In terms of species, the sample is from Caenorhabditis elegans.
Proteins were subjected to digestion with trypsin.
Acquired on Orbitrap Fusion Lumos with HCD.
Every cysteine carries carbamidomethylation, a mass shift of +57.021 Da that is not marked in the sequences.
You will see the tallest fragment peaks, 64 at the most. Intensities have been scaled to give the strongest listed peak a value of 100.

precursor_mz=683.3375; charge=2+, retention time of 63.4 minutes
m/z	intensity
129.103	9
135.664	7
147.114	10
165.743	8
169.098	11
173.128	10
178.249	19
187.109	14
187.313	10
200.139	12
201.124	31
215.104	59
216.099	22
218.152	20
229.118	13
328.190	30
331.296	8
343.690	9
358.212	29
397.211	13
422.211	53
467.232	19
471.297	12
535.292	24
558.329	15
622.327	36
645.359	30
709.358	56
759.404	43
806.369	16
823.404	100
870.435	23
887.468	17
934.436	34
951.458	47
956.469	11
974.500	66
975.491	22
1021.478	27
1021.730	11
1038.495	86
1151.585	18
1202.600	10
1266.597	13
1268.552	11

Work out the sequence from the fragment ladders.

Precursor m/z 683.3375, charge 2+, neutral mass 1364.660 Da.

Reading from the C-terminal end, the y series starts at water plus a proton (19.018):
y1 147.114: +128.096 = K
y2 218.152: +71.038 = A
y4 422.211: +204.059 = a mass that would fit G + M(+15.99)
y5 535.292: +113.081 = L/I
y6 622.327: +87.035 = S
y7 709.358: +87.031 = S
y8 823.404: +114.046 = N
y9 951.458: +128.054 = Q
y10 1038.495: +87.037 = S
y11 1151.585: +113.090 = L/I
y12 1266.597: +115.012 = D
Last y ion to whole peptide (MH+): 99.07 = V

The b ladder begins at 1.007 (a proton) and is read from the N-terminus:
b2 215.104: +214.097 = a mass that would fit D + V
b3 328.190: +113.086 = L/I

Together the steps give VDLSQNSSL[204.059 Da]AK, with each open stretch written as its mass. L is written for L/I.

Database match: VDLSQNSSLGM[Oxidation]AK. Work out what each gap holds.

204.059: GM[Oxidation], 204.057 by calculation
The peptide's calculated mass is 1364.661 Da.

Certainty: 0.99
Peak identities: y8 at 823.404; y10 at 1038.495; y10-CH4SO at 974.500; b2 at 215.104; y7 at 709.358; y4 at 422.211; y9 at 951.458; y8-CH4SO at 759.404; y6 at 622.327; y9-NH3 at 934.436; y2-NH3 at 201.124; b3 at 328.190; y7-CH4SO at 645.359; y4-CH4SO at 358.212; y10-NH3 at 1021.478; y5 at 535.292; int SQ at 216.099; y2 at 218.152; y9-H2O 2+ at 467.232; y11 at 1151.585; y9-CH4SO at 887.468; y8-NH3 at 806.369; y6-CH4SO at 558.329; a2 at 187.109; y12 at 1266.597; b4-H2O at 397.211; int DL at 229.118; y2-H2O at 200.139; y5-CH4SO at 471.297; y1 at 147.114; y1-H2O at 129.103